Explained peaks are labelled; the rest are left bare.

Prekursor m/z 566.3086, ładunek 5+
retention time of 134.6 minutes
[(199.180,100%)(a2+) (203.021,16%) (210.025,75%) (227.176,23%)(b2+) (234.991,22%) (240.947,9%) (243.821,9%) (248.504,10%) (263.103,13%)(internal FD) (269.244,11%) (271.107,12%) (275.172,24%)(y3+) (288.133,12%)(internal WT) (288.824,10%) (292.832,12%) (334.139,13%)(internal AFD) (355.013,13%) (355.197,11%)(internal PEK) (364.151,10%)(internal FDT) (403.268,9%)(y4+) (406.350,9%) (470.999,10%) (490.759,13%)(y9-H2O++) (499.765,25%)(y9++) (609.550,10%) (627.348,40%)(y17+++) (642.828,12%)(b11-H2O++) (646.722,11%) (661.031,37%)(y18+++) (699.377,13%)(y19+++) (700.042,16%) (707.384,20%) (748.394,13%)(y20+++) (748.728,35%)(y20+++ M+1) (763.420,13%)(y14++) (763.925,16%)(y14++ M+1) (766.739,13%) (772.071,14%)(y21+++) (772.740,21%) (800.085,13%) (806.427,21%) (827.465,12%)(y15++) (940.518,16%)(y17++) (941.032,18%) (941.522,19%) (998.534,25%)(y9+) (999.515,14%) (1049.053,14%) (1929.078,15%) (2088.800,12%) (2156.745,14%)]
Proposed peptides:
  LIWTAFDTPEKIGMLIHDETIKGAK (45%)
  LIWTAFDTPEKIGMLLHDETIKGAK (45%)
The sequence fits with Ile and with Leu.
Measured neutral mass: 2826.507 Da

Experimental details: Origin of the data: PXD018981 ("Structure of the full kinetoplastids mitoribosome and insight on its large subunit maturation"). The study's record names Leishmania tarentolae and Trypanosoma cruzi cruzi. The protease here was trypsin. The data come from Q Exactive.